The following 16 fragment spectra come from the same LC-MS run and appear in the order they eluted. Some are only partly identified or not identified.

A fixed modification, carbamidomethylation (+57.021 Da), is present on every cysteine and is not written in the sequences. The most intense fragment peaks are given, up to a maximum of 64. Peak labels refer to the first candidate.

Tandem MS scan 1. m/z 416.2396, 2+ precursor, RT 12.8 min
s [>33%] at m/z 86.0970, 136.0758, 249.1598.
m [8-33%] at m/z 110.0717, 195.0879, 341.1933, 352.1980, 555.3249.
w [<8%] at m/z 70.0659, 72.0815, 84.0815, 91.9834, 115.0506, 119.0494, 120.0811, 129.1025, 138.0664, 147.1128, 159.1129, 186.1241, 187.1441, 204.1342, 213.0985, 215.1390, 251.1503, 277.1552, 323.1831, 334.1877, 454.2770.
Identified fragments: 147.1128 [y1]; 204.1342 [y2]; 341.1933 [y3]; 454.2770 [y4]; 555.3249 [y5]; 277.1552 [b2]; 129.1025 [y1-H2O]; 186.1241 [y2-H2O]; 323.1831 [y3-H2O]; 249.1598 [a2]; 187.1441 [int. IT-CO]; 195.0879 [int. HG]; 215.1390 [int. IT]; 251.1503 [int. IH]; 334.1877 [int. TIH-H2O]; 352.1980 [int. TIH]; 84.0815 [imm(K-NH3)]; 86.0970 [imm(L/I)]; 110.0717 [imm(H)]; 136.0758 [imm(Y)]
Top candidate: YITIHGK
Confidence in the match: 99%

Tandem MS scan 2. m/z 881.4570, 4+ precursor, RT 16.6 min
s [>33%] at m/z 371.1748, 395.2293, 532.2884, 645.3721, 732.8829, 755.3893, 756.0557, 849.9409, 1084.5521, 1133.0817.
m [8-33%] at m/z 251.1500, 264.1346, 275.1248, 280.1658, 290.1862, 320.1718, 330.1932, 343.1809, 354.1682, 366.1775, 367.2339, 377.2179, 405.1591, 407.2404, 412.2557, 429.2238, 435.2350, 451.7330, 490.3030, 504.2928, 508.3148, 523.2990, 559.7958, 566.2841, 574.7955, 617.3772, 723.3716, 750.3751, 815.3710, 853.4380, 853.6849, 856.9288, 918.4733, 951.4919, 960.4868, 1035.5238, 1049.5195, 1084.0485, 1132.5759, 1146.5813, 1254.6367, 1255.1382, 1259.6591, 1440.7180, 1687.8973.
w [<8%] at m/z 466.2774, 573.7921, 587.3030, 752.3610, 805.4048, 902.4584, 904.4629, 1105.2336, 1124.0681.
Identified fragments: 466.2774 [y4]; 523.2990 [y5]; 951.4919 [y9]; 732.8829 [y13 2+]; 849.9409 [y15 2+]; 918.4733 [y16 2+]; 1035.5238 [y18 2+]; 1084.0485 [y19 2+]; 1132.5759 [y20 2+]; 755.3893 [y20 3+]; 1254.6367 [y22 2+]; 395.2293 [b4]; 508.3148 [b5]; 645.3721 [b6]; 1259.6591 [b11]; 1687.8973 [b15]; 1084.5521 [b29 3+]; 1124.0681 [y20-NH3 2+]; 290.1862 [b3-H2O]; 377.2179 [b4-H2O]; 490.3030 [b5-H2O]; 367.2339 [a4]; 617.3772 [a6]; 251.1500 [int. IH]; 275.1248 [int. HH]; 371.1748 [int. PLC]; 405.1591 [int. CPF]; 429.2238 [int. PPPH]; 435.2350 [int. PSIH]; 532.2884 [int. PPSIH]; 566.2841 [int. PPPHH]; 1133.0817 [y20 2+ 13C]; 1255.1382 [y22 2+ 13C]
Top candidate: IPPSIHPLCPFPPPHHPHPYPRPHGHGPPPR
Confidence in the match: 90%

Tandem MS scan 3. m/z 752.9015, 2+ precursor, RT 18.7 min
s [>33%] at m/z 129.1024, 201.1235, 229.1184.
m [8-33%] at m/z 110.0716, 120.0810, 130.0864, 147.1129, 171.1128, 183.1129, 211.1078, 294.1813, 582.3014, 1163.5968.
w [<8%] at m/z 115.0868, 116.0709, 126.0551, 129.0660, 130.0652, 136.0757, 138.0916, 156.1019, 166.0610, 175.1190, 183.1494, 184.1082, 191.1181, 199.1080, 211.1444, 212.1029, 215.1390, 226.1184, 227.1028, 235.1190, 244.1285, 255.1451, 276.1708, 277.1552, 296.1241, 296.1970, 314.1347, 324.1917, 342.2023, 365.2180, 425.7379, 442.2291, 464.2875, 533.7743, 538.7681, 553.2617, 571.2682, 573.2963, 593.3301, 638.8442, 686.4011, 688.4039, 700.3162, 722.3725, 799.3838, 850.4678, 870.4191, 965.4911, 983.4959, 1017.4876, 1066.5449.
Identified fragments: 147.1129 [y1]; 294.1813 [y2]; 365.2180 [y3]; 464.2875 [y4]; 593.3301 [y5]; 722.3725 [y6]; 850.4678 [y7]; 425.7379 [y7 2+]; 965.4911 [y8]; 1066.5449 [y9]; 533.7743 [y9 2+]; 1163.5968 [y10]; 582.3014 [y10 2+]; 638.8442 [y11 2+]; 229.1184 [b2]; 342.2023 [b3]; 129.1024 [y1-H2O]; 130.0864 [y1-NH3]; 276.1708 [y2-H2O]; 277.1552 [y2-NH3]; 573.2963 [y10-H2O 2+]; 211.1078 [b2-H2O]; 324.1917 [b3-H2O]; 201.1235 [a2]; 171.1128 [int. VA]; 183.1494 [int. IP-CO]; 199.1080 [int. PT]; 211.1444 [int. IP]; 244.1285 [int. DK]; 296.1241 [int. PTD-H2O]; 314.1347 [int. PTD]; 442.2291 [int. PTDK]; 700.3162 [int. PTDKEE]; 120.0810 [imm(F)]
Top candidate: EVIPTDKEEVAFK
Confidence in the match: 99%

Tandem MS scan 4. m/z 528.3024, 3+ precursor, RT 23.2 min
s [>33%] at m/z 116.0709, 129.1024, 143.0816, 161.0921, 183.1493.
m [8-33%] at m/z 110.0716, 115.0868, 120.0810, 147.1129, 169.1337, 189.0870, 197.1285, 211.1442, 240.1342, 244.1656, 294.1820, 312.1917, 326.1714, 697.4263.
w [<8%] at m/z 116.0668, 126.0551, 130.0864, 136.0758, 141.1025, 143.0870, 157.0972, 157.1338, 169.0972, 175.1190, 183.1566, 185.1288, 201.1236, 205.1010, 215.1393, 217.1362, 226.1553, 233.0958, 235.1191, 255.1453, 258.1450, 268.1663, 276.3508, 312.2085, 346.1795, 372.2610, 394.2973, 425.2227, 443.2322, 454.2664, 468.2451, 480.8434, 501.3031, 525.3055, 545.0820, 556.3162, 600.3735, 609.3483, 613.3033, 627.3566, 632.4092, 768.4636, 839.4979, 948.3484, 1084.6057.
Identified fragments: 147.1129 [y1]; 244.1656 [y2]; 372.2610 [y3]; 501.3031 [y4]; 600.3735 [y5]; 697.4263 [y6]; 768.4636 [y7]; 839.4979 [y8]; 189.0870 [b2]; 129.1024 [y1-H2O]; 130.0864 [y1-NH3]; 226.1553 [y2-H2O]; 613.3033 [b6-H2O]; 161.0921 [a2]; 258.1450 [a3]; 240.1342 [int. AAP]; 268.1663 [int. APV]; 294.1820 [int. TPL-H2O]; 312.1917 [int. TPL]; 326.1714 [int. PVE]; 346.1795 [int. LTM]; 443.2322 [int. PLTM]; 454.2664 [int. PVEK]; 556.3162 [int. PLTMI]; 627.3566 [int. PLTMIA]
Top candidate: STPLTMIAAPVEKPK
Confidence in the match: 99%

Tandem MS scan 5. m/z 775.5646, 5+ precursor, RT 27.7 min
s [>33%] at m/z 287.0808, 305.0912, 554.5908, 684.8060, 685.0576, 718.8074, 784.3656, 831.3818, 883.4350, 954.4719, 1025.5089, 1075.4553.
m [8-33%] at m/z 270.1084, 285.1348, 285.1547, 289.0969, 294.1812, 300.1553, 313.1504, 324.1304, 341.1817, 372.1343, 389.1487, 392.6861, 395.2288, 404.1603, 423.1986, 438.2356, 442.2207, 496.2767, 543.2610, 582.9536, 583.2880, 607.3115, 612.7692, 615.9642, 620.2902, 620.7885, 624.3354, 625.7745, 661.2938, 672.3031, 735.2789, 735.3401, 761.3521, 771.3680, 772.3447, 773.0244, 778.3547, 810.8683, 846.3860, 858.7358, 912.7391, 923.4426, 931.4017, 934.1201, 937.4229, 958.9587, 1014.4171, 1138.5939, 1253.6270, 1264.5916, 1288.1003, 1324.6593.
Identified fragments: 395.2288 [y3]; 496.2767 [y4]; 624.3354 [y5]; 784.3656 [y6]; 392.6861 [y6 2+]; 883.4350 [y7]; 442.2207 [y7 2+]; 954.4719 [y8]; 1025.5089 [y9]; 1138.5939 [y10]; 1253.6270 [y11]; 1324.6593 [y12]; 858.7358 [y23 3+]; 305.0912 [b3]; 404.1603 [b4]; 735.2789 [b7]; 1075.4553 [b10]; 912.7391 [b25 3+]; 607.3115 [y5-NH3]; 287.0808 [b3-H2O]; 270.1084 [int. PDG]; 289.0969 [int. CQ]; 300.1553 [int. VEA]; 324.1304 [int. HAD]; 341.1817 [int. KPD]; 389.1487 [int. CVE]; 423.1986 [int. DVHA]; 438.2356 [int. KPDP]
Top candidate: GSCVEAMKPDPKPDGLSEHYDVHADIAAVCQTFTK
Confidence in the match: 90%

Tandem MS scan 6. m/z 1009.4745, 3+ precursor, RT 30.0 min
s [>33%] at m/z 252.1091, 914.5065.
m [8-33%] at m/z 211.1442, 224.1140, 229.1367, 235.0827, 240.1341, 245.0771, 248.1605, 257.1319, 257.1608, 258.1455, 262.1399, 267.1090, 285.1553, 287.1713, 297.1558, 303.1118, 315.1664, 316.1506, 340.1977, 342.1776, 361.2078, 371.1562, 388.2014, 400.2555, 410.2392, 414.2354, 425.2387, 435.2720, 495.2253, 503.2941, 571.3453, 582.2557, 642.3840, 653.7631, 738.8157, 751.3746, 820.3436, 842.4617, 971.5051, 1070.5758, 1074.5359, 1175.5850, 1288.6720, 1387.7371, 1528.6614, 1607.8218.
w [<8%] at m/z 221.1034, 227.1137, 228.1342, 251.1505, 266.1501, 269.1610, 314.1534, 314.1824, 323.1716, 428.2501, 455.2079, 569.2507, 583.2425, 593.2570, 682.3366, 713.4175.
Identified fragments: 503.2941 [y5]; 914.5065 [y9]; 1074.5359 [y10]; 1175.5850 [y11]; 1288.6720 [y12]; 1387.7371 [y13]; 1607.8218 [y15]; 252.1091 [b2]; 593.2570 [b5]; 653.7631 [b10 2+]; 738.8157 [b12 2+]; 820.3436 [b13 2+]; 235.0827 [b2-NH3]; 371.1562 [b3-H2O]; 224.1140 [a2]; 285.1553 [int. NLG]; 297.1558 [int. SNL-H2O]; 315.1664 [int. SNL]
Top candidate: HNHGFM[Oxidation]WNEHLGYVLTCPSNLGTGLR
Confidence in the match: 90%

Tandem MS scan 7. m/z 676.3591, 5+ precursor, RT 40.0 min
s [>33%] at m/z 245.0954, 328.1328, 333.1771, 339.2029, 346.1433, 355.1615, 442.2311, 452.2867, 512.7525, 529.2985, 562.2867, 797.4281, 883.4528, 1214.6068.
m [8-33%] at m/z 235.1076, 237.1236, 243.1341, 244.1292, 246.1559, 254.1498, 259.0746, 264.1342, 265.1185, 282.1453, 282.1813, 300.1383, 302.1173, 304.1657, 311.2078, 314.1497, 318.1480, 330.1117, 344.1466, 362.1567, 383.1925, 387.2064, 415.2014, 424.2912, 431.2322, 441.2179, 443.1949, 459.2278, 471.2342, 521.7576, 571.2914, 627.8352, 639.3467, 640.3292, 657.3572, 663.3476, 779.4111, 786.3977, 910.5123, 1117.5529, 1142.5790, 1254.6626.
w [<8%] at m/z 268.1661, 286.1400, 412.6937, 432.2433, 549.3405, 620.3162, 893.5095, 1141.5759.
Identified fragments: 333.1771 [y3]; 432.2433 [y4]; 529.2985 [y5]; 657.3572 [y6]; 786.3977 [y7]; 883.4528 [y8]; 442.2311 [y8 2+]; 1117.5529 [y10]; 1214.6068 [y11]; 362.1567 [b3]; 471.2342 [b9 2+]; 521.7576 [b10 2+]; 1141.5759 [b11]; 571.2914 [b11 2+]; 1254.6626 [b12]; 627.8352 [b12 2+]; 639.3467 [y6-H2O]; 640.3292 [y6-NH3]; 344.1466 [b3-H2O]; 412.6937 [b8-H2O 2+]; 512.7525 [b10-H2O 2+]; 562.2867 [b11-H2O 2+]; 235.1076 [int. SF]; 245.0954 [int. PM[Oxidation]]; 254.1498 [int. PVG]; 268.1661 [int. GLP]; 282.1813 [int. LPA]; 286.1400 [int. VGE]; 328.1328 [int. PM[Oxidation]T-H2O]; 339.2029 [int. PALG]; 346.1433 [int. PM[Oxidation]T]; 355.1615 [int. PEQ]; 383.1925 [int. PVGE]; 415.2014 [int. GLPM[Oxidation]]; 452.2867 [int. PALGL]; 459.2278 [int. LPM[Oxidation]T]; 549.3405 [int. PALGLP]; 1142.5790 [b11 13C]
Top candidate: SHHPPQGTVTVLPALGLPM[Oxidation]TLPSFPEQPVGEK
Confidence in the match: 90%

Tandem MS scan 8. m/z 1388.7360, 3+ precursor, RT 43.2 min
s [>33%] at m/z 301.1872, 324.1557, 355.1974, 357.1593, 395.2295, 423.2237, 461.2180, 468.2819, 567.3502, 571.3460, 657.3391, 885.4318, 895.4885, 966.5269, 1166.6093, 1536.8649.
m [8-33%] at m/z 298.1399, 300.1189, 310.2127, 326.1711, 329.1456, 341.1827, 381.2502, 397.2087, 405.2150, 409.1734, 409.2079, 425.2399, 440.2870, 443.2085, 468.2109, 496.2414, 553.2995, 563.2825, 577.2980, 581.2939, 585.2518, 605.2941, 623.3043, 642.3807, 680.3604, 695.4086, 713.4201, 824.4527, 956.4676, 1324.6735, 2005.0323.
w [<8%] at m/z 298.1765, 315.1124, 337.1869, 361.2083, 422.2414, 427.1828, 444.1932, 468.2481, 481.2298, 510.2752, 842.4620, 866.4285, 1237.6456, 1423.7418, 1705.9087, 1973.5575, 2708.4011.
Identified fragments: no ion series assigned
Top candidate: unidentified

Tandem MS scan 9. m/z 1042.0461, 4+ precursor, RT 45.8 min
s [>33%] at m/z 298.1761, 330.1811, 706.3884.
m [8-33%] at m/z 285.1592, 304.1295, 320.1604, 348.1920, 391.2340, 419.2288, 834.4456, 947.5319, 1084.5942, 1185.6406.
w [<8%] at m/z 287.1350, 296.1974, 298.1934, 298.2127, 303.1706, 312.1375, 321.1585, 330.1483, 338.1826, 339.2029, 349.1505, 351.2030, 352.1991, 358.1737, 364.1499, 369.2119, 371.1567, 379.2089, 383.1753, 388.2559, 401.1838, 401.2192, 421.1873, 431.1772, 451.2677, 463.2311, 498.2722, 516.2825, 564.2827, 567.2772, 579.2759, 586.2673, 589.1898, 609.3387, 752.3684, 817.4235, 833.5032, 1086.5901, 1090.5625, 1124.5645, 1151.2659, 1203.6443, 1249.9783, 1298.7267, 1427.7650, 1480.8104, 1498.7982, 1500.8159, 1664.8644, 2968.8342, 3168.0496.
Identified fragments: 338.1826 [y2]; 451.2677 [y3]; 609.3387 [y5]; 706.3884 [y6]; 834.4456 [y7]; 947.5319 [y8]; 1084.5942 [y9]; 1185.6406 [y10]; 1298.7267 [y11]; 1427.7650 [y12]; 1498.7982 [y13]; 348.1920 [b3]; 419.2288 [b4]; 516.2825 [b5]; 321.1585 [y2-NH3]; 817.4235 [y7-NH3]; 330.1811 [b3-H2O]; 401.2192 [b4-H2O]; 498.2722 [b5-H2O]; 391.2340 [a4]; 287.1350 [int. TAN]; 298.1761 [int. PVT]; 312.1375 [int. PMT-H2O]; 320.1604 [int. TFA]; 330.1483 [int. PMT]; 339.2029 [int. PLQ]; 349.1505 [int. NAY]; 352.1991 [int. ITH]; 358.1737 [int. TANA]; 364.1499 [int. YAE]; 369.2119 [int. APVT]; 371.1567 [int. TPGD]; 379.2089 [int. HLQ]; 401.1838 [int. PMTA]; 567.2772 [int. PVTPGD]; 586.2673 [int. PMTANA]
Top candidate: VTFAPVTPGDTPQRPLQLPMTANAYAEITHLQPGTLYR
Confidence in the match: 90%

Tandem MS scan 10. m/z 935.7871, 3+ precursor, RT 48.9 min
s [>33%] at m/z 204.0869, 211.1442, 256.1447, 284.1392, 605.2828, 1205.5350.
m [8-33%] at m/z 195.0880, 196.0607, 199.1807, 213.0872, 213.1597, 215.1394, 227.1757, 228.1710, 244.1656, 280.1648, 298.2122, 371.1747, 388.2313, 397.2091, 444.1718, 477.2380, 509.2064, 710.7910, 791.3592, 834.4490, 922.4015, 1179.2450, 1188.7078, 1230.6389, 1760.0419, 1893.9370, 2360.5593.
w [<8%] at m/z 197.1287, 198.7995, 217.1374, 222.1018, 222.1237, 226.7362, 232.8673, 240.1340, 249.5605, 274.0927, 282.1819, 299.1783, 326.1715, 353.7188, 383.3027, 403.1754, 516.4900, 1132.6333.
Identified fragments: 388.2313 [y3]; 605.2828 [y5]; 791.3592 [y6]; 922.4015 [y7]; 1205.5350 [y9]; 213.1597 [b2]; 834.4490 [b8]; 1230.6389 [b12]; 282.1819 [int. PLA]; 326.1715 [int. DPL]; 371.1747 [int. PLC]; 397.2091 [int. ADPL]; 444.1718 [int. CPW]
Top candidate: VLLGHQADPLADPLCPWMWGCNVR
Confidence in the match: 90%

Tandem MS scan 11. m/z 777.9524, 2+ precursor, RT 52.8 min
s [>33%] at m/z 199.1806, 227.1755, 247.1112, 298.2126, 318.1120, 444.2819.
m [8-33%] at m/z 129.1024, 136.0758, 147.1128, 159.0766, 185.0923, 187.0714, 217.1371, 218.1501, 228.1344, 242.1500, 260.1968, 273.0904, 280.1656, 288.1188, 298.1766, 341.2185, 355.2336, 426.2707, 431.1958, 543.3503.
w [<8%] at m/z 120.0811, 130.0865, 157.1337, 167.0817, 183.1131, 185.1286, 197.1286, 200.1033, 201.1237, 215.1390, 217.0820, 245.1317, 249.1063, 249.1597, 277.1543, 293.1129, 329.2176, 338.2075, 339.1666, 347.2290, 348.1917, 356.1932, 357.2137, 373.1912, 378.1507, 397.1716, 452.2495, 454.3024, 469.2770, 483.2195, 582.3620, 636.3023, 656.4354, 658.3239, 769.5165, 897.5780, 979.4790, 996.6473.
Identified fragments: 147.1128 [y1]; 260.1968 [y2]; 347.2290 [y3]; 444.2819 [y4]; 543.3503 [y5]; 656.4354 [y6]; 769.5165 [y7]; 897.5780 [y8]; 996.6473 [y9]; 187.0714 [b2]; 318.1120 [b3]; 431.1958 [b4]; 658.3239 [b6]; 129.1024 [y1-H2O]; 130.0865 [y1-NH3]; 329.2176 [y3-H2O]; 426.2707 [y4-H2O]; 159.0766 [a2]; 280.1656 [int. PSI-H2O]; 298.1766 [int. PSI]; 341.2185 [int. LQV]; 355.2336 [int. QLL]; 356.1932 [int. QVQ]; 373.1912 [int. MLQ]; 454.3024 [int. VQLL]; 469.2770 [int. LQVQ]
Top candidate: DAMLQVQLLVPSIK
Confidence in the match: 99%

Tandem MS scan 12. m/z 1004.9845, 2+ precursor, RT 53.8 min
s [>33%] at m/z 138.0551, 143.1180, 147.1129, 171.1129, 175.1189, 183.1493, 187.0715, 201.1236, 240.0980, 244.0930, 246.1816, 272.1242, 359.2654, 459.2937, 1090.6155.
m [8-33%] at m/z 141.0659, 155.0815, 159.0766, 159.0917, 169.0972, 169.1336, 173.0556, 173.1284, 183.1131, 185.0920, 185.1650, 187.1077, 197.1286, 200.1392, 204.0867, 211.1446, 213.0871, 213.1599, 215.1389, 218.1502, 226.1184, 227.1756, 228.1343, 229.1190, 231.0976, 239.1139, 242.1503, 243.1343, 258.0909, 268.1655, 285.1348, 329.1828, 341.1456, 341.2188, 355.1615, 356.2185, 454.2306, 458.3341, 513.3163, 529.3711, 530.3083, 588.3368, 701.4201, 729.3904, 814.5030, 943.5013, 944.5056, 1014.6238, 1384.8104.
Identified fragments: 147.1129 [y1]; 246.1816 [y2]; 359.2654 [y3]; 458.3341 [y4]; 529.3711 [y5]; 1090.6155 [y10]; 244.0930 [b3]
Top candidate: AGDADGDGM[Oxidation]LGLDEFAVLVK
Confidence in the match: 45%
Alternative assignments: AGDADGDGM[Oxidation]IGIDEFAVLVK (45%)
These differ only by I and L, which have the same mass.

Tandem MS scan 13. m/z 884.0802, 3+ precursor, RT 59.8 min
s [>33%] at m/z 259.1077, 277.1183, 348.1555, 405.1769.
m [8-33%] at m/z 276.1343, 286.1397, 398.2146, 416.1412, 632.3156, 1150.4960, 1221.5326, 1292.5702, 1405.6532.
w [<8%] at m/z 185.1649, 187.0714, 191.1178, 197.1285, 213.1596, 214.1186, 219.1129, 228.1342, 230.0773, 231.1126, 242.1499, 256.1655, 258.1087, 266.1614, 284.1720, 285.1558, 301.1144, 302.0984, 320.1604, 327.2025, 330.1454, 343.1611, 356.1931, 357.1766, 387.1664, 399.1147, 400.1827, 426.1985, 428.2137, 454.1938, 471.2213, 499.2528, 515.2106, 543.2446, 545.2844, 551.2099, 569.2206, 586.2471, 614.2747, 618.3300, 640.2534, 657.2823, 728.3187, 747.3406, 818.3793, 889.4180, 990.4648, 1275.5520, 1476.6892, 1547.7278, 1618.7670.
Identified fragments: 284.1720 [y2]; 398.2146 [y3]; 545.2844 [y4]; 889.4180 [y8]; 990.4648 [y9]; 1150.4960 [y10]; 1221.5326 [y11]; 1292.5702 [y12]; 1405.6532 [y13]; 1476.6892 [y14]; 1547.7278 [y15]; 1618.7670 [y16]; 277.1183 [b2]; 348.1555 [b3]; 405.1769 [b4]; 266.1614 [y2-H2O]; 1275.5520 [y12-NH3]; 259.1077 [b2-H2O]; 330.1454 [b3-H2O]; 387.1664 [b4-H2O]; 320.1604 [a3]; 187.0714 [int. DA]; 191.1178 [int. FA-CO]; 214.1186 [int. AAA]; 219.1129 [int. FA]; 228.1342 [int. LN]; 230.0773 [int. ND]; 242.1499 [int. AGL]; 256.1655 [int. AAL]; 258.1087 [int. AAD]; 276.1343 [int. FAG]; 285.1558 [int. GLN]; 286.1397 [int. ADV]; 301.1144 [int. NDA]; 302.0984 [int. DAD]; 327.2025 [int. AAAL]; 343.1611 [int. LND]; 356.1931 [int. AGLN]; 357.1766 [int. ADVA]; 400.1827 [int. GLND]; 416.1412 [int. NDAD]
Top candidate: [Acetyl]-SFAGLNDADVAAALAACTAADSFNHK
Confidence in the match: 99%

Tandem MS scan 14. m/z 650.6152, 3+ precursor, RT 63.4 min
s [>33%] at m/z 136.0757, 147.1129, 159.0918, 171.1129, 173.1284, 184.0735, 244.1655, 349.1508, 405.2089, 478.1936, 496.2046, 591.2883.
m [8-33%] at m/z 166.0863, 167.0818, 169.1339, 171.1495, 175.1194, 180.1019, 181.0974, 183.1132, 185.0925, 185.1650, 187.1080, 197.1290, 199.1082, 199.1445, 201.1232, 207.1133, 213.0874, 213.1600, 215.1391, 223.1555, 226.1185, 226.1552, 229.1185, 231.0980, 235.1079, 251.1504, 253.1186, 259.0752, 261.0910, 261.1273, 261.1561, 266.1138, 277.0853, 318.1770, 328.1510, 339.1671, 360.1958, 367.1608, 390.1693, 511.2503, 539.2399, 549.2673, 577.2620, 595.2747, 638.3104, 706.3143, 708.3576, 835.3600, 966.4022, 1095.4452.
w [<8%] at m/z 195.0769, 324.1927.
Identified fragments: 147.1129 [y1]; 261.1561 [y2]; 318.1770 [y3]; 405.2089 [y4]; 591.2883 [y5]; 706.3143 [y6]; 835.3600 [y7]; 966.4022 [y8]; 1095.4452 [y9]; 266.1138 [b3]; 367.1608 [b4]; 496.2046 [b5]; 595.2747 [b6]; 708.3576 [b7]; 349.1508 [b4-H2O]; 478.1936 [b5-H2O]; 577.2620 [b6-H2O]; 339.1671 [a4]; 171.1129 [int. PT-CO]; 181.0974 [int. PT-H2O]; 185.1650 [int. VL-CO]; 199.1082 [int. PT]; 201.1232 [int. EV-CO]; 213.0874 [int. TE-H2O]; 213.1600 [int. VL]; 229.1185 [int. EV]; 231.0980 [int. TE]; 259.0752 [int. M[Oxidation]E-H2O]; 261.0910 [int. EM]; 261.1273 [int. LM[Oxidation]]; 277.0853 [int. M[Oxidation]E]; 328.1510 [int. PTE]; 360.1958 [int. VLM[Oxidation]]; 390.1693 [int. LM[Oxidation]E]; 159.0918 [imm(W)]
Top candidate: [Gln->pyro-Glu]-QGPTEVLM[Oxidation]EMEDWSGNK
Confidence in the match: 98%

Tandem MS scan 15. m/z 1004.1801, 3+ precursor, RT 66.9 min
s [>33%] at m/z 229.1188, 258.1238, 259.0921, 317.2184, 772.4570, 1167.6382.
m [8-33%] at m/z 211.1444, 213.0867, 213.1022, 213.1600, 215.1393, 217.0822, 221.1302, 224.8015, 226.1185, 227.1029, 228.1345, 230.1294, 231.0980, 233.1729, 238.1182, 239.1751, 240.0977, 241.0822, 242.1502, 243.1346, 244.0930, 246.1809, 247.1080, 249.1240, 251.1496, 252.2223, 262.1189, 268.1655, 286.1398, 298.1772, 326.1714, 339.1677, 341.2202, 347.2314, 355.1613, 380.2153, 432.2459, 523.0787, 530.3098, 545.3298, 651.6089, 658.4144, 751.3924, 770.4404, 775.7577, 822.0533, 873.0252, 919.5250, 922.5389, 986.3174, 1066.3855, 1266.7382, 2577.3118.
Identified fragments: 317.2184 [y3]; 432.2459 [y4]; 545.3298 [y5]; 658.4144 [y6]; 772.4570 [y8]; 919.5250 [y9]; 1167.6382 [y11]; 258.1238 [b2]; 751.3924 [b7]; 230.1294 [a2]; 228.1345 [int. GGL]; 262.1189 [int. FGG]; 286.1398 [int. IDG]; 341.2202 [int. GGLI]
Top candidate: WAITAAHVVDGYEESTLTFFGGLIDGIK
Confidence in the match: 90%

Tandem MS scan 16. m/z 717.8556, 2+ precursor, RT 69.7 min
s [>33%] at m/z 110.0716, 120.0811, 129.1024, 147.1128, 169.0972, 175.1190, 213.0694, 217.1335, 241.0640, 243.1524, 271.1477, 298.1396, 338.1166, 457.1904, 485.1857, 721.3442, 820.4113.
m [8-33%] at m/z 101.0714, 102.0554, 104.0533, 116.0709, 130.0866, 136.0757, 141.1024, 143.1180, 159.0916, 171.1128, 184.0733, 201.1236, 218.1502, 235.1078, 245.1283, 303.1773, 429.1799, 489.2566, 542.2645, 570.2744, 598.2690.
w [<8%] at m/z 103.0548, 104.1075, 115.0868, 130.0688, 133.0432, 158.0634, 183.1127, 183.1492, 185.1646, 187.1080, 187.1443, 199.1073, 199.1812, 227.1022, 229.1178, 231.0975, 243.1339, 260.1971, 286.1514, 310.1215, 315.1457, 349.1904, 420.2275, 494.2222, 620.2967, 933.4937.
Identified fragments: 175.1190 [y1]; 303.1773 [y2]; 489.2566 [y3]; 620.2967 [y4]; 721.3442 [y5]; 820.4113 [y6]; 933.4937 [y7]; 286.1514 [y2-NH3]; 133.0432 [a1]; 101.0714 [imm(Q)]; 104.0533 [imm(M)]; 120.0811 [imm(F)]; 159.0916 [imm(W)]
Top candidate: CPPFLVTMWQR
Confidence in the match: 98%

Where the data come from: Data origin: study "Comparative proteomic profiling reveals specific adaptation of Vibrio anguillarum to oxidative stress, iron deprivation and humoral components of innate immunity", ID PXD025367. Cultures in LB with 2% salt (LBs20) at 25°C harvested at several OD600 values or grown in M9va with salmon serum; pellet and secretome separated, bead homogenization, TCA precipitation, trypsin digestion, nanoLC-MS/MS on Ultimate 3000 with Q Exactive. Conditions of this sample: organism: Vibrio anguillarum. The digesting enzyme was trypsin. Instrument used: Q Exactive. Fragmentation used: HCD.